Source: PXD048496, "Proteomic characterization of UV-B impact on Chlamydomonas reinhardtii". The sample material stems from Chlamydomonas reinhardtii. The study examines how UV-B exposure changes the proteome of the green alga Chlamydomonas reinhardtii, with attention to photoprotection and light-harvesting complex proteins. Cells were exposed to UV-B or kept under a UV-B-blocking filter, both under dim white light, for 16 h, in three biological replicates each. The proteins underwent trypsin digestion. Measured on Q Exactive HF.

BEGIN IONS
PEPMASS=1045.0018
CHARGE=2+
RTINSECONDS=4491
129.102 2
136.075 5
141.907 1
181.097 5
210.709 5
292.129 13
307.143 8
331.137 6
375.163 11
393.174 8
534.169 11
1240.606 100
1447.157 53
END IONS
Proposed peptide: YQTLVEDPFYANDLIC(+57.02)K 0.90
Molecular formula: C95H141N21O30S | Bonds covered: 4 of 16 | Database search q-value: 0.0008 | Protein: Uncharacterized protein (CHLRE_01g010400v5, A8HP72) | Observed mass: 2087.989 Da | Stretches of unproven order: Y1-Q2, L4-D7, P8-I15, C16-K17
Fragment ions:
- 1240.606: y10
- 292.129: b2
- 375.163: b3-H2O
- 307.143: y2
- 393.174: b3
- 136.075: immonium Y
- 129.102: y1-H2O